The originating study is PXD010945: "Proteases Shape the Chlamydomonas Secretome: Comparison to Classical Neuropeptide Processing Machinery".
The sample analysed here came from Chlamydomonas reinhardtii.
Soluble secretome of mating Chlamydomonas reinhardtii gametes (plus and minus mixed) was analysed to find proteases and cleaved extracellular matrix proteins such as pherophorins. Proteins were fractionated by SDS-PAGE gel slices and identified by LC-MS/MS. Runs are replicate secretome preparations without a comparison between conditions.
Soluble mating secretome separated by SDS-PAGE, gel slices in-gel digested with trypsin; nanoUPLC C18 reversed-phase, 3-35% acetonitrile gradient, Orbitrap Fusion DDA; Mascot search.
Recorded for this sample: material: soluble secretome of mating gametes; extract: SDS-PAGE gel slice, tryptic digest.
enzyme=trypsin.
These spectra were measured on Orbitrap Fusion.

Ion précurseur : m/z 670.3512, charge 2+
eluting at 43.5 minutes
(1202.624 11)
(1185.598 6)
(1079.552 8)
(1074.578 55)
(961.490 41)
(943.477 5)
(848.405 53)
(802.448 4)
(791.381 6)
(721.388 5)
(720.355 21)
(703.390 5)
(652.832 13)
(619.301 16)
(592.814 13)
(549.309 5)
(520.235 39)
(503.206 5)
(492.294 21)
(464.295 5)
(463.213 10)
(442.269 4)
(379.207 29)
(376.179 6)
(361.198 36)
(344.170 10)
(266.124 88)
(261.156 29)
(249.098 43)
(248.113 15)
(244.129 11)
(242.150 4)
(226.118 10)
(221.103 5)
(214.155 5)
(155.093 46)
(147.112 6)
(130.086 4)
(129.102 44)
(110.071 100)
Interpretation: HQLIGATVGSDNK (99%)
Modifications: none | Elemental formula: C56H94N18O20 | Theoretical neutral mass: 1338.6892 Da | Precursor mass error: -1.0 ppm | Protein: Oxygen-evolving enhancer protein 2, chloroplastic (PSBP, P11471) | Position in protein: 202-214 | Species: Chlamydomonas reinhardtii | Precursor neutral mass: 1338.688 Da | Residues the ladder does not order: none
Annotated peaks:
(1202.624 11) (y(12))
(1185.598 6) (y(12)-NH3)
(1079.552 8) (b(11))
(1074.578 55) (y(11))
(961.490 41) (y(10))
(943.477 5) (y(10)-H2O)
(848.405 53) (y(9))
(802.448 4) (b(8)-H2O)
(791.381 6) (y(8))
(721.388 5) (b(7))
(720.355 21) (y(7))
(703.390 5) (b(7)-H2O)
(652.832 13) (?)
(619.301 16) (y(6))
(592.814 13) (y(12)-H2O++)
(549.309 5) (b(5))
(520.235 39) (y(5))
(503.206 5) (y(5)-NH3)
(492.294 21) (b(4))
(464.295 5) (a(4))
(463.213 10) (y(4))
(442.269 4) (?)
(379.207 29) (b(3))
(376.179 6) (y(3))
(361.198 36) (b(7)++)
(344.170 10) (?)
(266.124 88) (b(2))
(261.156 29) (y(2))
(249.098 43) (b(2)-NH3)
(248.113 15) (b(2)-H2O)
(244.129 11) (y(2)-NH3)
(242.150 4) (internal QL)
(226.118 10) (?)
(221.103 5) (?)
(214.155 5) (internal QL-CO)
(155.093 46) (?)
(147.112 6) (y(1))
(130.086 4) (y(1)-NH3)
(129.102 44) (y(1)-H2O)
(110.071 100) (imm. H)